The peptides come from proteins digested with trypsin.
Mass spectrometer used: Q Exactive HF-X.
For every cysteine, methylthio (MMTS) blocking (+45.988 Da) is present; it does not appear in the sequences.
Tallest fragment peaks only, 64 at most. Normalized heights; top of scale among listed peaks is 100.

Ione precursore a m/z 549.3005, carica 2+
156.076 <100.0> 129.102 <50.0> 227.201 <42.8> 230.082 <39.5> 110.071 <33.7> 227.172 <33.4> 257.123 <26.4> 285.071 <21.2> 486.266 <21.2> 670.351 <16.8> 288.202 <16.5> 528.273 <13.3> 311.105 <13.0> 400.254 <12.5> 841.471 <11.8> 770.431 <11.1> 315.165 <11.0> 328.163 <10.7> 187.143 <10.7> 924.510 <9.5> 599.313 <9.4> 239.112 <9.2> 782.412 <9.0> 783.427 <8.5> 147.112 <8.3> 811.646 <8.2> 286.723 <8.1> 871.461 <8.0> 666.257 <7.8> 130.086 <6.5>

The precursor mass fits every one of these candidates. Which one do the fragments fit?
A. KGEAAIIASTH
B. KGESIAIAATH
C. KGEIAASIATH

KGEIAASIATH, choice C. The matched b and y ions number 6 for A, 7 for B and 10 for C.

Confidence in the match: confident, 99%
What each peak is: 110.071 is H immonium, 156.076 is y1, 239.112 is y2-H2O, 257.123 is y2, 315.165 is b3, 328.163 is y3, 528.273 is y5, 599.313 is y6, 670.351 is y7, 770.431 is b8, 783.427 is y8, 841.471 is b9, 924.510 is b10-H2O